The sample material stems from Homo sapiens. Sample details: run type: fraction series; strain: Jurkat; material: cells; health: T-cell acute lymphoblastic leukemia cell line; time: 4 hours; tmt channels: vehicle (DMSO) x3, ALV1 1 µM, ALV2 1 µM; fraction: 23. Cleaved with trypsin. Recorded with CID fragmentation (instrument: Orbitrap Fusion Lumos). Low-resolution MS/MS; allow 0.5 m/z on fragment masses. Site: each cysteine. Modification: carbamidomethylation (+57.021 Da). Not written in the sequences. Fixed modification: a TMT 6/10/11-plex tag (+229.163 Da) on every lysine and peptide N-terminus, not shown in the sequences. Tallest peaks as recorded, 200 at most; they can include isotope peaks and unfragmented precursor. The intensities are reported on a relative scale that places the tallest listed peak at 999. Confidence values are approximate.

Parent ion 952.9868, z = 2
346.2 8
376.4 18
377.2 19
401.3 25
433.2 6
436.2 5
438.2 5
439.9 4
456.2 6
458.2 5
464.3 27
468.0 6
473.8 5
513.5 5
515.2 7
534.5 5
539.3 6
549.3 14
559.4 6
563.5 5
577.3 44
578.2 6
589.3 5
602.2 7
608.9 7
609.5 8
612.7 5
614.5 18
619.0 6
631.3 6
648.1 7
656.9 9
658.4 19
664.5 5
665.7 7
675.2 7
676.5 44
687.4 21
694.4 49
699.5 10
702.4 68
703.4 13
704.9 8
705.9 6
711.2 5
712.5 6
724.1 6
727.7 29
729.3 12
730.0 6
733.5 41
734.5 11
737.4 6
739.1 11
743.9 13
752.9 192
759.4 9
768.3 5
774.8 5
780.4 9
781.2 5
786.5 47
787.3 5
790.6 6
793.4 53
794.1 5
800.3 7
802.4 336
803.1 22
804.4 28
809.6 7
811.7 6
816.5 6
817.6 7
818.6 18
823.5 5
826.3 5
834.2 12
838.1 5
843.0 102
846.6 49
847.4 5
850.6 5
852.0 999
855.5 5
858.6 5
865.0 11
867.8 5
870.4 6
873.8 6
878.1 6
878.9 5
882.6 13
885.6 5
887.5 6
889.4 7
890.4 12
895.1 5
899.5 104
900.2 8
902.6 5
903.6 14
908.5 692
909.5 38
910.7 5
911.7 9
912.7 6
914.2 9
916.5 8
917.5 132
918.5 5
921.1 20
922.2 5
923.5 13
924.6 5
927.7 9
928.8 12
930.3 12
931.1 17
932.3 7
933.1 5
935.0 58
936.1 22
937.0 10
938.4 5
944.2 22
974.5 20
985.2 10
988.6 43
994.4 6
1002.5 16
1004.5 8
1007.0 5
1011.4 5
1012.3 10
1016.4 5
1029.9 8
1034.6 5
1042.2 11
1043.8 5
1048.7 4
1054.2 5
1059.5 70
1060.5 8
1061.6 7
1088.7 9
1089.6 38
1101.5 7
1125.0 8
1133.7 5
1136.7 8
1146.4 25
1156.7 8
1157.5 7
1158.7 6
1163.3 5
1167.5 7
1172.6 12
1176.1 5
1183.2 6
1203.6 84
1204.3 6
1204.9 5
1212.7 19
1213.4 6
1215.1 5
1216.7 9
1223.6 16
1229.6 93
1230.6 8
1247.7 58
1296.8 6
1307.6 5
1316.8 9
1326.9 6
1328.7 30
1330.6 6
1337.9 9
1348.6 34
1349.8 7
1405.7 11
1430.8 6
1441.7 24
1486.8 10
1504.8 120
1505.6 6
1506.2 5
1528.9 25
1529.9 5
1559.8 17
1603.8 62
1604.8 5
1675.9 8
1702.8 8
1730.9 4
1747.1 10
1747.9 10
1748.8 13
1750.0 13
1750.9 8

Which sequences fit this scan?
1. SQDDEIGDGTTGVVVLA | 99%

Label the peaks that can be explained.
401.3 [y4] | 988.6 [y11] | 804.4 [b5] | 917.5 [b6] | 1089.6 [b8] | 1247.7 [b10] | 1348.6 [b11] | 1504.8 [b13] | 1603.8 [b14] | 786.5 [b5-H2O] | 899.5 [b6-H2O] | 1229.6 [b10-H2O] | 944.2 [precursor-H2O++] | 787.3 [b5-H2O 13C] | 918.5 [b6 13C] | 1349.8 [b11 13C] | 1505.6 [b13 13C] | 1604.8 [b14 13C]

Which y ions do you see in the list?
y4 and y11.

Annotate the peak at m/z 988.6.
m/z 988.6 is due to y11, that is, the last 11 residues (GDGTTGVVVLA), charge 1+.

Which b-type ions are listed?
b5, b6, b8, b10, b11, b13 and b14.

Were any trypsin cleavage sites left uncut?
None.